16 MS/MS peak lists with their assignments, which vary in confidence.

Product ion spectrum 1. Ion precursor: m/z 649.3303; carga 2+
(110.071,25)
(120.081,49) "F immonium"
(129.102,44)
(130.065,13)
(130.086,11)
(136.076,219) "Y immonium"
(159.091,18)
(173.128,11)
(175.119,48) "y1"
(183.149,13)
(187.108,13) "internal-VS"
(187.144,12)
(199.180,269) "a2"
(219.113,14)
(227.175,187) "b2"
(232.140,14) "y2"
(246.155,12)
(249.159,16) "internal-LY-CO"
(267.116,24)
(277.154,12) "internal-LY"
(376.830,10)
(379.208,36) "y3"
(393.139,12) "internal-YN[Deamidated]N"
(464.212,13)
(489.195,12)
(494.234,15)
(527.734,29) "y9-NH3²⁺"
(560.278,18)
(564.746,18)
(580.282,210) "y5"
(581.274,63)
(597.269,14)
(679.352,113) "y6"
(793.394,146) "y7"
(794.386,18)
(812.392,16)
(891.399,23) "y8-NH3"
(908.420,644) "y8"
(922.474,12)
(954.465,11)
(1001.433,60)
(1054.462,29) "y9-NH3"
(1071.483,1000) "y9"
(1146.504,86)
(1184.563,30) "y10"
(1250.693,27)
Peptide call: LLYN[Deamidated]NVSNFGR - 90%; LLYNN[Deamidated]VSNFGR - 10%
Too few site-determining ions to place the modification firmly.
Modified residues: deamidation on N4 | Calculated monoisotopic mass: 1296.6463 Da | Matched intensity: 84% | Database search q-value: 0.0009 | Protein: Clathrin heavy chain 1 (CLTC, Q00610) | Location: 1216-1226 | Protein's organism: Homo sapiens

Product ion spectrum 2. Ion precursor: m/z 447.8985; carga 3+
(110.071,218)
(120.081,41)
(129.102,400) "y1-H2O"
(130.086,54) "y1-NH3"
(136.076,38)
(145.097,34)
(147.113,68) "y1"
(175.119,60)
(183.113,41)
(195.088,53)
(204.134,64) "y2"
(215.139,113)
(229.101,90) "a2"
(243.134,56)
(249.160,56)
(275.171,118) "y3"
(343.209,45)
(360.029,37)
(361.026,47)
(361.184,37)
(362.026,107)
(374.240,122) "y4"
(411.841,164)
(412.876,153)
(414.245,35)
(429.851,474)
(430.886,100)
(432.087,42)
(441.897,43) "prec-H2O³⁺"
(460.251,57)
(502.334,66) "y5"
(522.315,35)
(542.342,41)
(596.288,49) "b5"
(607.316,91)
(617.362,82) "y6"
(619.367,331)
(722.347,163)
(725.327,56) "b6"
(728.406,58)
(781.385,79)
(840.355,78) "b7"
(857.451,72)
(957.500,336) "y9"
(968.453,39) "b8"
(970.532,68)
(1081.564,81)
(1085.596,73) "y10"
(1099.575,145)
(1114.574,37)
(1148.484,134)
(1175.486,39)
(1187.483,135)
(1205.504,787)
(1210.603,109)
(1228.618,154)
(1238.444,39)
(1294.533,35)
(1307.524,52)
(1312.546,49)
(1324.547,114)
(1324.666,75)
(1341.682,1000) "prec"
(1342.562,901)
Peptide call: C[Pyro-carbamidomethyl]IKPNEDKVAGK - 75%; other - 25%

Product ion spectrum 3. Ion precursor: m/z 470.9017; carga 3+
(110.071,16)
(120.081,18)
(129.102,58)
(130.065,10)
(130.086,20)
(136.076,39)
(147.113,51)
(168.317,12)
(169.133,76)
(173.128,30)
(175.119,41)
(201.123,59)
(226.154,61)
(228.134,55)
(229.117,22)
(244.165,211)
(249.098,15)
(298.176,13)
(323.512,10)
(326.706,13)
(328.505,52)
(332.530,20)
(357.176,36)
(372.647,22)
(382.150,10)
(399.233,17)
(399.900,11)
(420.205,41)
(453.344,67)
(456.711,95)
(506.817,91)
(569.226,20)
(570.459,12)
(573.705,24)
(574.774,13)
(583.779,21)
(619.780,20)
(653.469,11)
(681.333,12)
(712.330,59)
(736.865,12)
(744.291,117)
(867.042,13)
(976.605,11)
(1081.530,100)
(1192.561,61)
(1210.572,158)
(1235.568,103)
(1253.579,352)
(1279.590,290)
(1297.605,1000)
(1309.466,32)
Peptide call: not identified

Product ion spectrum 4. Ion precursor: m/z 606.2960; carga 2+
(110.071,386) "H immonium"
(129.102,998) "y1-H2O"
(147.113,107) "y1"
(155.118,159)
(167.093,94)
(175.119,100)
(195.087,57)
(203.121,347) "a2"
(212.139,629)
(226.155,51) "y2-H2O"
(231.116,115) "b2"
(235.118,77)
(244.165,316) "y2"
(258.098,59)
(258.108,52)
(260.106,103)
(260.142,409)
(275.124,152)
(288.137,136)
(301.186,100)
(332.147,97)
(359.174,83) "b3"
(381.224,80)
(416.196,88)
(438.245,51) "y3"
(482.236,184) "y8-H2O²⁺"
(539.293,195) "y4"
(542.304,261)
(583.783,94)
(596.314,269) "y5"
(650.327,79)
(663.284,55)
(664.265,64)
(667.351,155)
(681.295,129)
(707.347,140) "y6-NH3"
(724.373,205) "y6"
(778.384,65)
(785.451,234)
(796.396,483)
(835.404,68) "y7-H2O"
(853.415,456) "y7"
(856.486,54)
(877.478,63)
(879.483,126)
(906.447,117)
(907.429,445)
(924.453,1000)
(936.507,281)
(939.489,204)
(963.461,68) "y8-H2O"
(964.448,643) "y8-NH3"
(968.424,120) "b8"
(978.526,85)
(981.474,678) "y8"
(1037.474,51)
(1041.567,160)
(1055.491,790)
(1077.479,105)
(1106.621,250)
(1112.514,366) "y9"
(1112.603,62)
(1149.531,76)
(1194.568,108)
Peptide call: VMQEQGTH[Carbamidomethyl]PK - 70%; other - 30%

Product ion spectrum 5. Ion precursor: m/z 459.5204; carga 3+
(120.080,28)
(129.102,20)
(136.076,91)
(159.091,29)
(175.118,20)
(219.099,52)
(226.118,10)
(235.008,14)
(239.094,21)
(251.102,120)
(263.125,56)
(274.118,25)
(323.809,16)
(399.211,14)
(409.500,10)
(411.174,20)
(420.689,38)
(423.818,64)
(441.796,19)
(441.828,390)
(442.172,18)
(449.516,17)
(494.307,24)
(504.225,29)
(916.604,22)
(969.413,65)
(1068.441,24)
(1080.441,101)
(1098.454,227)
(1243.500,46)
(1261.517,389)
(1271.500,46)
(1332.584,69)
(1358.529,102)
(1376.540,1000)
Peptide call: unassigned

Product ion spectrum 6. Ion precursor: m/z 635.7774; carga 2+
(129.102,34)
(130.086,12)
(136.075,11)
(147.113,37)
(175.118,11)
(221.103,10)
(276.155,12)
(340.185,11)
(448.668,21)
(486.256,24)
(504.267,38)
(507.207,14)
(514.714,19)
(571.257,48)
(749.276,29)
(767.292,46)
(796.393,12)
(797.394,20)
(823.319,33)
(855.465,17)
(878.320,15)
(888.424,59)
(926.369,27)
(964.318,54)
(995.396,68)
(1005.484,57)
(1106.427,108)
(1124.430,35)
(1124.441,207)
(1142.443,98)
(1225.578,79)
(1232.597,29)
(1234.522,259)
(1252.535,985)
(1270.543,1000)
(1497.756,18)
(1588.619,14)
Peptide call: not identified

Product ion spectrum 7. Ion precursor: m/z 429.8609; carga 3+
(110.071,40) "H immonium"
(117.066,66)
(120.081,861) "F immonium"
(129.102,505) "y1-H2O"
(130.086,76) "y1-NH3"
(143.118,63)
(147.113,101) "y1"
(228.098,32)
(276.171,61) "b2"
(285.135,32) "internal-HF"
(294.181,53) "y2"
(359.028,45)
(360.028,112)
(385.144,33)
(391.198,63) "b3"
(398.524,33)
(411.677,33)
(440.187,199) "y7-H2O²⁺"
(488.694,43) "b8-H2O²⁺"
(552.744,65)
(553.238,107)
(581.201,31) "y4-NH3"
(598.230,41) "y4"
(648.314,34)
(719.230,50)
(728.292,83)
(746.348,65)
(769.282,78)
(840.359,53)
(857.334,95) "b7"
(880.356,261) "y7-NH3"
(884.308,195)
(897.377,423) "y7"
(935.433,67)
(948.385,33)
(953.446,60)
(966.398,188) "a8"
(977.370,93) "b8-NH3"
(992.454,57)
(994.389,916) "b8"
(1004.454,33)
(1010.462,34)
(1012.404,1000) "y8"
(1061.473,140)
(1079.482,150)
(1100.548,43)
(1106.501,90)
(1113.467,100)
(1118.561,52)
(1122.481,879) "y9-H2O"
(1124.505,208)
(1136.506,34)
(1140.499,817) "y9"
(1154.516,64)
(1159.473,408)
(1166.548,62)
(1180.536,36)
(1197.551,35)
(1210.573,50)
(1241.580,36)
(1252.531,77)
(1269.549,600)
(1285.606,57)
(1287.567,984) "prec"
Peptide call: FKDLGEEHFK plus a calcium ion in place of two protons (+37.947 Da), site not determined - 90%
Protein: Albumin (ALB, P02769) | Location: 35-44 | Protein's organism: Bos taurus

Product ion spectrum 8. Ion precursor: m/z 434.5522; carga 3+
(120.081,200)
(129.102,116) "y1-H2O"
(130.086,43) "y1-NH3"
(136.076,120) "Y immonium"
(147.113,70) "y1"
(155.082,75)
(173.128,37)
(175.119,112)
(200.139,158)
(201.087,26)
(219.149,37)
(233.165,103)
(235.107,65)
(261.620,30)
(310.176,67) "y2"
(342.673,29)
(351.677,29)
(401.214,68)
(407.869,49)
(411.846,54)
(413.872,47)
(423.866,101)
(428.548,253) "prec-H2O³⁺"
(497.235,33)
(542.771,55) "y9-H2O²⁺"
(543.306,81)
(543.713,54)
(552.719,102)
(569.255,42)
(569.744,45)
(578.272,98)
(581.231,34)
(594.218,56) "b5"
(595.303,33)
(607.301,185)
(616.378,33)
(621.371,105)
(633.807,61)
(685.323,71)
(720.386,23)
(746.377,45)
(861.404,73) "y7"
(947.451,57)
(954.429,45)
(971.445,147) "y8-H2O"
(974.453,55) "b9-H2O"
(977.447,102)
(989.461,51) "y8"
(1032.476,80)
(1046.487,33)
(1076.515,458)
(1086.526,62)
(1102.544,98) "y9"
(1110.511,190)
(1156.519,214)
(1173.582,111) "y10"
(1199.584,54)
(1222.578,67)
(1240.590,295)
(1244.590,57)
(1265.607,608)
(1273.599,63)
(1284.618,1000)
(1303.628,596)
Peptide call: QALQDTLALYK with a calcium ion in place of two protons (+37.947 Da); the site is not settled - 75%; other - 25%

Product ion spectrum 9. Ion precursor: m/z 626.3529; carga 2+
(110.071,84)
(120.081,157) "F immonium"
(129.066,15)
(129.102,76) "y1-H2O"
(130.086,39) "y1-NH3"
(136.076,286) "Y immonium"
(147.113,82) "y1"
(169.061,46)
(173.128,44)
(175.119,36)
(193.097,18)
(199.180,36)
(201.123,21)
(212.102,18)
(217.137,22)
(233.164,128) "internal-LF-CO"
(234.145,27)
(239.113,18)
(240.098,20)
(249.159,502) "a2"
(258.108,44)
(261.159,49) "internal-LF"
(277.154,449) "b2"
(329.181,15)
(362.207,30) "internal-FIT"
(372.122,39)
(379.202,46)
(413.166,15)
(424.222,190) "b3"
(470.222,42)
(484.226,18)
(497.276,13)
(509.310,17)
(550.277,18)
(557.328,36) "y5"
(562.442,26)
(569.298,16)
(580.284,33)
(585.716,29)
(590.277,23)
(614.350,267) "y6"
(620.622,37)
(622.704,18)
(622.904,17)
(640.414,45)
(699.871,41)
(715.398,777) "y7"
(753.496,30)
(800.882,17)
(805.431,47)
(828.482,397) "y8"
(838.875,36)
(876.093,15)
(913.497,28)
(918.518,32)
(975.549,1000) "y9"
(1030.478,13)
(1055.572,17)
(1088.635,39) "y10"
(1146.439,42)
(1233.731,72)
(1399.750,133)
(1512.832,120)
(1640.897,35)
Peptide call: YLFITGPDVVK - 99%
Modified residues: none | Calculated monoisotopic mass: 1250.6911 Da | Matched intensity: 74% | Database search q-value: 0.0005 | Protein: Propionyl-CoA carboxylase beta chain, mitochondrial (PCCB, P05166) | Location: 222-232 | Protein's organism: Homo sapiens

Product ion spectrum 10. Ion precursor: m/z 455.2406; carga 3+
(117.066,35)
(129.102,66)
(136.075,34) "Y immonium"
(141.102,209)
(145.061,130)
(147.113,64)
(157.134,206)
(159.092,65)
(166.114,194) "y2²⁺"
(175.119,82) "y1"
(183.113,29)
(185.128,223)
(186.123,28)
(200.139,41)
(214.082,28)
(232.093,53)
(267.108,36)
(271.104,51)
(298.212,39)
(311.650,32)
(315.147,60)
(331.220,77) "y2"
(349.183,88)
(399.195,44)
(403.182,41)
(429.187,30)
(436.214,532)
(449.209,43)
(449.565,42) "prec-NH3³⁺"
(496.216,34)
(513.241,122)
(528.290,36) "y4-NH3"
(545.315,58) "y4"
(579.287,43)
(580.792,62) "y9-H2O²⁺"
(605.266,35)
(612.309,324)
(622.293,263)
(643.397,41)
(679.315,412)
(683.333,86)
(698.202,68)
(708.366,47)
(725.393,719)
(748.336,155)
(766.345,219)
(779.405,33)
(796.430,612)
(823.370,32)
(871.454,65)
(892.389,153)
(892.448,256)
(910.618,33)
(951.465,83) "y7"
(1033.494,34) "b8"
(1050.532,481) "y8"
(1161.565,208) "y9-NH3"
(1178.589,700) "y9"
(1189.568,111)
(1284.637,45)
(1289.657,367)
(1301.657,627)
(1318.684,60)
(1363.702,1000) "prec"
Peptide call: K[Carbamidomethyl]QVNYEVDRR - 85%; other - 15%
Modified residues: carbamidomethylation on K1 | Calculated monoisotopic mass: 1362.7004 Da | Matched intensity: 30% | Protein: Acetyl-CoA carboxylase 1 (ACACA, Q13085) | Location: 1338-1347 | Protein's organism: Homo sapiens

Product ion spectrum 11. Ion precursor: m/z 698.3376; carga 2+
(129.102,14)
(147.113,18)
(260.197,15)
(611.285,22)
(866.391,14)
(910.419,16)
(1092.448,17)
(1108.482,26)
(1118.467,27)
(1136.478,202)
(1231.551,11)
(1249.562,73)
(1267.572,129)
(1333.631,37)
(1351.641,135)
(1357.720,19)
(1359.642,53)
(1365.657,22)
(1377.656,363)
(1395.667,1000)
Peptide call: not identified

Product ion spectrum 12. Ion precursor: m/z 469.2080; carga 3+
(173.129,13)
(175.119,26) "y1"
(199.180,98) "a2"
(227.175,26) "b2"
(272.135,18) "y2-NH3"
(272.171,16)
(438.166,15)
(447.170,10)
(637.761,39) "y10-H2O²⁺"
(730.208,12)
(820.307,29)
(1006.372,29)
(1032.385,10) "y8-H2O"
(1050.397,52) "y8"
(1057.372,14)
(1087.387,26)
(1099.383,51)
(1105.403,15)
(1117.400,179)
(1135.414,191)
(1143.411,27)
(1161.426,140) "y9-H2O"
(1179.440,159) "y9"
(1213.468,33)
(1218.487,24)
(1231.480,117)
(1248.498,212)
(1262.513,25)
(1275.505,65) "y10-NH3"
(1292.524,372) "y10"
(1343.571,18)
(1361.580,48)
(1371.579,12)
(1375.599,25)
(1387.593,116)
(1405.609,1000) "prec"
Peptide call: LLETESFQMNR and a calcium ion in place of two protons (+37.947 Da), position not fixed by the fragments - 40%; other - 60%

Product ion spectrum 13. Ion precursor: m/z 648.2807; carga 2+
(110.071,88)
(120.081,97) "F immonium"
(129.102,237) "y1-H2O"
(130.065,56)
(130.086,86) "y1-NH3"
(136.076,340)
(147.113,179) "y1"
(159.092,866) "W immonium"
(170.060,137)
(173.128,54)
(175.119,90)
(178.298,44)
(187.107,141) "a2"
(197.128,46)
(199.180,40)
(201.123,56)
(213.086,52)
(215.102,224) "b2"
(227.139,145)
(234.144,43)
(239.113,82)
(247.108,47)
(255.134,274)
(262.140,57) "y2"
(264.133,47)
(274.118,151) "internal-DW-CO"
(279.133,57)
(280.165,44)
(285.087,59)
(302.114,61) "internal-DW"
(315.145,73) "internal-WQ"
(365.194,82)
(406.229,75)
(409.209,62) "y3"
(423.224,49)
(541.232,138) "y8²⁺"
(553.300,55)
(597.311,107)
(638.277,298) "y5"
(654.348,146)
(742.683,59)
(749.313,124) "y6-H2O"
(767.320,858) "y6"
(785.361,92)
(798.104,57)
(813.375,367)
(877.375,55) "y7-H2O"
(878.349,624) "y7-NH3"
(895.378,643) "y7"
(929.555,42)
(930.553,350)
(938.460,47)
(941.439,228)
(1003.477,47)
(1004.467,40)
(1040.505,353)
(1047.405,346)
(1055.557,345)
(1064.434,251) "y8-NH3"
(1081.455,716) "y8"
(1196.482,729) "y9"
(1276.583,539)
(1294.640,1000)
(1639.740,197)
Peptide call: VDWQENDFS[Formyl]K - 90%
Modified residues: formylation on S9 | Calculated monoisotopic mass: 1294.5466 Da | Matched intensity: 51% | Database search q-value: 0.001 | Protein: Acetyl-CoA carboxylase 1 (ACACA, Q13085) | Location: 267-276 | Protein's organism: Homo sapiens

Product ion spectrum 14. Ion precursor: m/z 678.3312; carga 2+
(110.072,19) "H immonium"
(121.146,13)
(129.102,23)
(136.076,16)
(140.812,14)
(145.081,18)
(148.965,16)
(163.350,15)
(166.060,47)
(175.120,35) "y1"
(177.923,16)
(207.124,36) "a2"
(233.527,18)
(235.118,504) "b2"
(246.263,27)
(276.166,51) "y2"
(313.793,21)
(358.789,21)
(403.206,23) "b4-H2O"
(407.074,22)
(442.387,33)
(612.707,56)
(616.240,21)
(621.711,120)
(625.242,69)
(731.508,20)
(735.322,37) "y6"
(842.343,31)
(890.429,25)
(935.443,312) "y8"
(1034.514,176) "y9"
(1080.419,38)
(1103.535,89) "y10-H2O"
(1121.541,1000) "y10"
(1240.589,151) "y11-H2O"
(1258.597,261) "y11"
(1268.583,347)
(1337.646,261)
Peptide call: PHSVSLNDTETR - 99%
Modified residues: none | Calculated monoisotopic mass: 1354.6477 Da | Matched intensity: 67% | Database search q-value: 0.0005 | Protein: Vesicle-associated membrane protein-associated protein A (VAPA, Q9P0L0) | Location: 162-173 | Protein's organism: Homo sapiens

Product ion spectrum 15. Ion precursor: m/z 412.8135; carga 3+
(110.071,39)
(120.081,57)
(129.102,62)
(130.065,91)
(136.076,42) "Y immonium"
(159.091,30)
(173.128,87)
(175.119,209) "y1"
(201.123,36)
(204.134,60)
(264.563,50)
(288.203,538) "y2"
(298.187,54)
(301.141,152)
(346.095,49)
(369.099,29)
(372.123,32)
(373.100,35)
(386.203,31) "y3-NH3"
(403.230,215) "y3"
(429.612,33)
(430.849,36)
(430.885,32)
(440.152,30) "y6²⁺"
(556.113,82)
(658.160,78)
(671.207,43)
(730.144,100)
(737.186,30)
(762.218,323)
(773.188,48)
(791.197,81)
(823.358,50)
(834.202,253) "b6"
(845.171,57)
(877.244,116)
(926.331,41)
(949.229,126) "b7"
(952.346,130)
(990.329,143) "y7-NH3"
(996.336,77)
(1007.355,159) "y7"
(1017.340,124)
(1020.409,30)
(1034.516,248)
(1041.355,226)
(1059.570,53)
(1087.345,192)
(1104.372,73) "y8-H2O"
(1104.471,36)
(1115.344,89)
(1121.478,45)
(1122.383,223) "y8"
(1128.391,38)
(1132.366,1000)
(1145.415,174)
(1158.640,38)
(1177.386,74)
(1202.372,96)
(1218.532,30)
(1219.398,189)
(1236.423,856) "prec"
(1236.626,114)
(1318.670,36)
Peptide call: NDQC[Carbamidomethyl]YDDIR plus a calcium ion in place of two protons (+37.947 Da), site not determined - 90%
Protein: Coronin-1C (CORO1C, Q9ULV4) | Location: 20-28 | Protein's organism: Homo sapiens

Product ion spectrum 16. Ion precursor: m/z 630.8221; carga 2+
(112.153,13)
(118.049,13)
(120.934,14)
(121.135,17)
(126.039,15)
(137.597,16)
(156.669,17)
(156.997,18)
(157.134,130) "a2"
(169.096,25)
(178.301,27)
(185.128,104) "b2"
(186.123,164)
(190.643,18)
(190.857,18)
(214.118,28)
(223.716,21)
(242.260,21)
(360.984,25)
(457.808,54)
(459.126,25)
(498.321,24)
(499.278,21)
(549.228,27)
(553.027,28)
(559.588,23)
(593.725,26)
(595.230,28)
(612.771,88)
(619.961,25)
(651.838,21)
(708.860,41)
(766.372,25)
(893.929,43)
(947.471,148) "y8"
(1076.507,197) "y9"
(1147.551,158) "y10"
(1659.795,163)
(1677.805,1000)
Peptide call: LAEAERVGLHK plus a calcium ion in place of two protons (+37.947 Da), site not determined - 40%; other - 60%

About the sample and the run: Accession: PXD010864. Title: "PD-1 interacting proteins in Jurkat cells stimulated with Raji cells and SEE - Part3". In terms of species, the sample is from Homo sapiens. Affinity purification-mass spectrometry of Twin-Strep-tagged PD-1 expressed in Jurkat T cells to define the PD-1 interactome after contact with Raji B cells, with or without PD-L1 and the superantigen SEE. Cells were lysed before or 2 and 5 min after contact, with untagged PD-1 Jurkat cells as specificity controls, in three biological replicates. The runs here are peak lists from data-dependent runs used for spectral library building. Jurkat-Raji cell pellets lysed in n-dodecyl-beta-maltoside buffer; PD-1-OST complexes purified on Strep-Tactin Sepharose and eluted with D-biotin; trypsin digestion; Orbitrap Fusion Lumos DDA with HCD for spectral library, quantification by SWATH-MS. Digest: trypsin. Acquisition was done on Orbitrap Fusion Lumos. Multiply charged fragments may be listed at their singly charged m/z, since the data were charge-deconvoluted.